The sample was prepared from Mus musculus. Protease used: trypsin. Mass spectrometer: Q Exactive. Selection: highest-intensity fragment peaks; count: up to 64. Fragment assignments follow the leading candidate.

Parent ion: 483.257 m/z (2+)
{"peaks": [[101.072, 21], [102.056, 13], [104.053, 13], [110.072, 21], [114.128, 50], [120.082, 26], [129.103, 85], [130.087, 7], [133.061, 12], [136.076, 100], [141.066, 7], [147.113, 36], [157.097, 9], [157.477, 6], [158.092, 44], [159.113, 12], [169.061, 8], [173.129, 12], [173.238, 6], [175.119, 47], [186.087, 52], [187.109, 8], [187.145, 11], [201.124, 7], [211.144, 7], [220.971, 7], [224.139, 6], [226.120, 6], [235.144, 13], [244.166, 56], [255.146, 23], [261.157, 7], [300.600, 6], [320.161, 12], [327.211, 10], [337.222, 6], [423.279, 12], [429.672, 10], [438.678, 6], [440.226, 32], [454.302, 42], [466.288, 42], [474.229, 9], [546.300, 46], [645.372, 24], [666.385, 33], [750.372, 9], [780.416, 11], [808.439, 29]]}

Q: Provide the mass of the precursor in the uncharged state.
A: Subtract 1.00728 from the m/z and multiply the result by 2: 964.499 Da.

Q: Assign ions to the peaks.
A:
mz,ion
147.113,y1 +K
244.166,y2 +P
454.302,y4 +PL
666.385,y6 +PD
780.416,y7 +N
186.087,b2 +NA
129.103,y1-H2O
130.087,y1-NH3
169.061,b2-NH3
158.092,a2

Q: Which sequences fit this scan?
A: NANPDPLPK [almost certain]

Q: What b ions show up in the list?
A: b2.

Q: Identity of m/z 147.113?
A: Identity of m/z 147.113: y1 - the last residue (K), charge 1+.

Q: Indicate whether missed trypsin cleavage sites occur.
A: No.